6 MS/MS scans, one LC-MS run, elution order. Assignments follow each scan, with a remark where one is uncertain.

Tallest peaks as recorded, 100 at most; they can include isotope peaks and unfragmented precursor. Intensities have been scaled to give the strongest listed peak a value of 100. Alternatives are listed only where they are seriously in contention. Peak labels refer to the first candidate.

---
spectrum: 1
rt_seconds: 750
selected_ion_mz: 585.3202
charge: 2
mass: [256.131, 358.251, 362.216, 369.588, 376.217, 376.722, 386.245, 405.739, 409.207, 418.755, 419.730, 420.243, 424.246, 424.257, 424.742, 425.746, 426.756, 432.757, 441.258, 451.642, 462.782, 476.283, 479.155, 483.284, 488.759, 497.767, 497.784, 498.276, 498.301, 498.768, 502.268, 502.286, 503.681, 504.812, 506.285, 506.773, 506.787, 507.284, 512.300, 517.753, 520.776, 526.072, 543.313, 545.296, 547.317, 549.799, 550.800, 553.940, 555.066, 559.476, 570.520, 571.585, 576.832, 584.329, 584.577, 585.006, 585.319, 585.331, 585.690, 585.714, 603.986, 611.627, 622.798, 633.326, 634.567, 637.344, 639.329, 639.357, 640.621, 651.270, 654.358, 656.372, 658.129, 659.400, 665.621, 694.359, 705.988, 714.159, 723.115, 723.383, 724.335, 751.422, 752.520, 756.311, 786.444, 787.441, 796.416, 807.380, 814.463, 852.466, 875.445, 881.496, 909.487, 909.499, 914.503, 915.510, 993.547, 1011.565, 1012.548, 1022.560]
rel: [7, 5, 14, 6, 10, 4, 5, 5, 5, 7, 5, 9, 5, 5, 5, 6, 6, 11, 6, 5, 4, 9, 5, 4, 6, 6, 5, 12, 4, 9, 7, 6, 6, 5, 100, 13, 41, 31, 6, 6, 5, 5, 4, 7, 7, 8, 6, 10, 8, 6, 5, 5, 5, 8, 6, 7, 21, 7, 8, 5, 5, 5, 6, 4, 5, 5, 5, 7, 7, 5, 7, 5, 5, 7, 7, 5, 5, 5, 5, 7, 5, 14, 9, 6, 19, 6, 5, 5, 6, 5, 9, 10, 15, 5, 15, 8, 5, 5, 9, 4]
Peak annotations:
256.131,b3
497.767,y8-NH3++
502.286,y4
506.285,y8++
506.787,y8++ isotope
507.284,y8++ 2nd isotope
549.799,y9++
585.319,parent++
751.422,int(PQQRQI)
786.444,y6
787.441,y6 isotope
796.416,b7
881.496,a8
909.487,b8
914.503,y7
915.510,y7 isotope
993.547,y8-H2O
1011.565,y8
1022.560,b9
Proposed peptide: ASPQQRQILE (confidence 0.99)
Monoisotopic mass: 1168.6200 Da | Precursor mass error: +5.0 ppm | Protein: Farnesyl pyrophosphate synthase (Fdps, Q920E5) | Taxon: Mus musculus

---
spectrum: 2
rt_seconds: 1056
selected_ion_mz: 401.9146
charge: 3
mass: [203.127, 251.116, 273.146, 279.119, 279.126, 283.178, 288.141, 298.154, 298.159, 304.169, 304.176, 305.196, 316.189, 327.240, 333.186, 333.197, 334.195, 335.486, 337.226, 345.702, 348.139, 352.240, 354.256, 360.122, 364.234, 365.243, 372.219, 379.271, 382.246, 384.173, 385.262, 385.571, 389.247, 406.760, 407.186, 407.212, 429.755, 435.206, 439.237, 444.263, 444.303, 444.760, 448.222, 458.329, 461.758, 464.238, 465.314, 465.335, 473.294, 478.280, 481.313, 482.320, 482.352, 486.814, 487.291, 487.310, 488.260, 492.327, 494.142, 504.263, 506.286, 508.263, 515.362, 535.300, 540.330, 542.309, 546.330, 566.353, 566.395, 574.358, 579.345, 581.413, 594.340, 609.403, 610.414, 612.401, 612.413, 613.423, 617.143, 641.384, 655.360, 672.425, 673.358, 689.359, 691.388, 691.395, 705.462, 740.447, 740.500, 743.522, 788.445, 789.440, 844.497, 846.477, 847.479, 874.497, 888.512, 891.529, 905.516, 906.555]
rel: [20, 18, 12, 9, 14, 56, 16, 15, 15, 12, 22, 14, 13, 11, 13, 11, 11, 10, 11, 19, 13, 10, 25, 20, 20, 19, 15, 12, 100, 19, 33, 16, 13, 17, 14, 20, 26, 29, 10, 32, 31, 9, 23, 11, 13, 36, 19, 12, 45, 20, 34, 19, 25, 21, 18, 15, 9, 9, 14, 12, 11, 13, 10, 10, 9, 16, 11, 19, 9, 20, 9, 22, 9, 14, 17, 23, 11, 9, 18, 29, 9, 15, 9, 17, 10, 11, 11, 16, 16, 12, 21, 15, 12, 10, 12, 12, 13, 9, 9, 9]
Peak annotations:
305.196,a3
333.197,b3
458.329,y4
464.238,b4
478.280,b9-H2O++
487.291,b9++
515.362,y5
612.413,y6
740.500,y7
874.497,b8
Proposed peptide: GKFMKPGKVVL (confidence 0.90)
Monoisotopic mass: 1202.7209 Da | Precursor mass error: +0.9 ppm | Protein: Large ribosomal subunit protein eL27 (Rpl27, P61358) | Taxon: Mus musculus

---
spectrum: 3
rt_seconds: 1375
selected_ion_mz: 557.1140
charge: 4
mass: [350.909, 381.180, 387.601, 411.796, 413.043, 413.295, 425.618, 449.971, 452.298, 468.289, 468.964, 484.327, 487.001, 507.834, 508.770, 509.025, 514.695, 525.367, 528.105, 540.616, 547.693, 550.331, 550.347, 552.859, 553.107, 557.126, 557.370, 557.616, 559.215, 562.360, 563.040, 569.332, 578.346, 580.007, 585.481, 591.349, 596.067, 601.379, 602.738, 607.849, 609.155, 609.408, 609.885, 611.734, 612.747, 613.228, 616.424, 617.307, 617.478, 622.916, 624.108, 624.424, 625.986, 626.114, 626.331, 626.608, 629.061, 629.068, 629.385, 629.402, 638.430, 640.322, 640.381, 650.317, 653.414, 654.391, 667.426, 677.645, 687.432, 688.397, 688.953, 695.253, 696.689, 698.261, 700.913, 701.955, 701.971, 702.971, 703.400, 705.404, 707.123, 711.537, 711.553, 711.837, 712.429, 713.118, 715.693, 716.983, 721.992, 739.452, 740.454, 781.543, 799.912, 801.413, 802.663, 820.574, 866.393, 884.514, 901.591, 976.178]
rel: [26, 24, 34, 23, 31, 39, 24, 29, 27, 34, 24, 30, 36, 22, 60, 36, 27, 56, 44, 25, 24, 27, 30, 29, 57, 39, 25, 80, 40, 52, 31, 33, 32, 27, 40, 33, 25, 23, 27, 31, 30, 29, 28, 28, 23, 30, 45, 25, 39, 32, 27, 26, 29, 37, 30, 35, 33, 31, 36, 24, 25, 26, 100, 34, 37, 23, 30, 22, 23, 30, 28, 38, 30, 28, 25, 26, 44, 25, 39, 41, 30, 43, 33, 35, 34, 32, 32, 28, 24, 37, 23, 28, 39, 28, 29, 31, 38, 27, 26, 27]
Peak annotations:
425.618,b12+++
525.367,b10++
552.859,parent-NH3++++
553.107,parent-NH3++++ isotope
629.061,y17+++
638.430,b18+++
640.381,y5
739.452,y6
740.454,y6 isotope
Proposed peptide: KVLGKGKLPKQPVIVKAKFF (confidence 0.90)
Monoisotopic mass: 2224.4188 Da | Precursor mass error: +3.7 ppm | Protein: Large ribosomal subunit protein uL15 (Rpl27a, P14115) | Taxon: Mus musculus

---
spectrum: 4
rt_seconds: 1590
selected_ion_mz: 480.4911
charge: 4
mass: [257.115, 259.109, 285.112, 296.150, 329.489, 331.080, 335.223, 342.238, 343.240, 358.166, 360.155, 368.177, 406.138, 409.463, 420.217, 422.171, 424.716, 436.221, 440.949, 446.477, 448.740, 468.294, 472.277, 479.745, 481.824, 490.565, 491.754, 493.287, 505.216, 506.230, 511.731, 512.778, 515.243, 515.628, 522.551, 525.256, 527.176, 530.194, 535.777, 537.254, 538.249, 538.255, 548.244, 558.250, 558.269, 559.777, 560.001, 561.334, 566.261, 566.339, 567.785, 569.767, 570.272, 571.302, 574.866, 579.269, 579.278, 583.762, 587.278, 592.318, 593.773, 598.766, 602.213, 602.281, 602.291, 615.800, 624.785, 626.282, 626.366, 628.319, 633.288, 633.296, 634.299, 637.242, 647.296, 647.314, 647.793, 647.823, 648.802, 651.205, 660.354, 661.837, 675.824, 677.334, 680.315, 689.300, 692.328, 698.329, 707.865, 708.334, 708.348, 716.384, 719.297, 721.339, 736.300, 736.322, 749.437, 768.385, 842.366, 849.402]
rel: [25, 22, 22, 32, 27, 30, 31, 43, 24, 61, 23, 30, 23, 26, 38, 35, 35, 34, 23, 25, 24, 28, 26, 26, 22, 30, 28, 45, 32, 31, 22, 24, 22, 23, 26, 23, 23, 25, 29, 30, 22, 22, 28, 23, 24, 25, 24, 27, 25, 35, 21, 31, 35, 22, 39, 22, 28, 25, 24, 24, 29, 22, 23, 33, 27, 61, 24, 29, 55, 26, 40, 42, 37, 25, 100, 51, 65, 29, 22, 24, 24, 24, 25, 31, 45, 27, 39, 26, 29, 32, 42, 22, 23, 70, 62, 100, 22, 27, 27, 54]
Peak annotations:
329.489,b8+++
342.238,y3
358.166,b3-CH4SO
360.155,b6-NH3++
535.777,y9++
537.254,b9++
592.318,y10++
626.366,y5
637.242,b5
647.296,b11++
647.793,b11++ isotope
719.297,b6-NH3
736.322,b6
849.402,b7
Proposed peptide: M[+15.9949]HHQSVLHSGYFHPLL (confidence 0.90)
Monoisotopic mass: 1917.9308 Da | Precursor mass error: +2.3 ppm | Protein: Delta-aminolevulinic acid dehydratase (Alad, P10518) | Taxon: Mus musculus

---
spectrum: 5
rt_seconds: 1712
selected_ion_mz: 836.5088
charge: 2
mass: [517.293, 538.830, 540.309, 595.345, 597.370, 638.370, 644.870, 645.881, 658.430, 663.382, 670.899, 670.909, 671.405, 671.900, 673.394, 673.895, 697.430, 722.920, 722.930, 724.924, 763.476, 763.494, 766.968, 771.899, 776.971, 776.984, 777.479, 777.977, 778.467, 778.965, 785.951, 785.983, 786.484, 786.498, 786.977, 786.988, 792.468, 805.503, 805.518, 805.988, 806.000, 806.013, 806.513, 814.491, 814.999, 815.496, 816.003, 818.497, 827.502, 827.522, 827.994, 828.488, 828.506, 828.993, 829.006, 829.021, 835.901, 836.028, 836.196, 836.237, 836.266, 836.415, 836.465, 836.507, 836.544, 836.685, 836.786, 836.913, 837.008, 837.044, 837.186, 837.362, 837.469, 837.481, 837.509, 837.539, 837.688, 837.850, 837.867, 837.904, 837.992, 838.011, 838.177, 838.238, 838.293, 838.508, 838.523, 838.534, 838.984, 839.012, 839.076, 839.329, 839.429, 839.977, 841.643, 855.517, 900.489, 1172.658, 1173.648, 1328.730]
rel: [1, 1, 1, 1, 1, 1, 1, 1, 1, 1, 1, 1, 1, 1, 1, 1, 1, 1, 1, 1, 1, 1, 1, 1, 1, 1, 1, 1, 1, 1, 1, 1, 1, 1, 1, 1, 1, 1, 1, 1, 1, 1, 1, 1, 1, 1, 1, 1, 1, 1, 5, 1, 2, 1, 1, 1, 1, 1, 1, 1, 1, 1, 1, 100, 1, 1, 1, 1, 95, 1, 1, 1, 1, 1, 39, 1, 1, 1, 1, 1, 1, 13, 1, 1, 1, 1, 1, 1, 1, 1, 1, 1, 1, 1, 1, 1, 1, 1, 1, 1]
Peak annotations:
595.345,y11++
597.370,b6
644.870,y12++
658.430,y6
670.899,b13++
671.405,b13++ isotope
673.394,y13++
673.895,y13++ isotope
722.920,y14++
776.971,b15++
777.479,b15++ isotope
777.977,b15++ 2nd isotope
778.467,y15-NH3++
778.965,y15-NH3++ isotope
827.502,parent-H2O++
827.994,parent-NH3++
836.507,parent++
1172.658,y11-NH3
1328.730,y13-NH3
Proposed peptide: VKVGVNGFGRIGRLVT (confidence 0.99)
Monoisotopic mass: 1670.9944 Da | Precursor mass error: +5.2 ppm

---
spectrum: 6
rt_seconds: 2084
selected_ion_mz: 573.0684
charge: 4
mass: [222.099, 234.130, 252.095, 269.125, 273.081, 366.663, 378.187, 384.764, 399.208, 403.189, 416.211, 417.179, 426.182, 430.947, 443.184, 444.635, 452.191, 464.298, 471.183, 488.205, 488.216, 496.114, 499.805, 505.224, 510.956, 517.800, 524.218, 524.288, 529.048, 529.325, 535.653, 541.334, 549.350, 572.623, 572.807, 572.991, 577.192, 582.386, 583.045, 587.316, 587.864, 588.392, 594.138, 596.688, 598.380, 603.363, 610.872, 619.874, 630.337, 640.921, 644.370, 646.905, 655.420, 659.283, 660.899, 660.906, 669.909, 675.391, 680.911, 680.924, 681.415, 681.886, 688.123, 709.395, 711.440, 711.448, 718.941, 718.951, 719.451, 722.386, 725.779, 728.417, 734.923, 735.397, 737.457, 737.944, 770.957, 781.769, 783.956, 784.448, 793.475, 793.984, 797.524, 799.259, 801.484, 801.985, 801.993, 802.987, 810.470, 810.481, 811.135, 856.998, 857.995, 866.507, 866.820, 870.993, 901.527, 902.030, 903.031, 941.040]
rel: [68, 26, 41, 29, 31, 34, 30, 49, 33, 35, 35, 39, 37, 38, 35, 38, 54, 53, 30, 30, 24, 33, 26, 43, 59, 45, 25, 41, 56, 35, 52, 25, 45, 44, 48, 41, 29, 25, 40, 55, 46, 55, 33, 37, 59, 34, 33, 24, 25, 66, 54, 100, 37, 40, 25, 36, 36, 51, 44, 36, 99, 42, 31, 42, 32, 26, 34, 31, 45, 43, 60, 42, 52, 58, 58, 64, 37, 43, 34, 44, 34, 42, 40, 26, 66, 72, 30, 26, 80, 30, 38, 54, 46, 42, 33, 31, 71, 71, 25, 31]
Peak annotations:
471.183,b6-NH3
488.205,b6
680.911,y12++
737.457,y13++
801.484,y14++
801.985,y14++ isotope
856.998,y15-H2O++
901.527,y16++
902.030,y16++ isotope
Proposed peptide: ASSGGQAEQLDALVKKDKVVVF (confidence 0.60)

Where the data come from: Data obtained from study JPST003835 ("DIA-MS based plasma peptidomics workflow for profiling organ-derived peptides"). The biological material was derived from Mus musculus. The sample: material: liver; extract: endogenous peptide extract. The peptides were analyzed without enzymatic digestion. Mass spectrometer: timsTOF HT.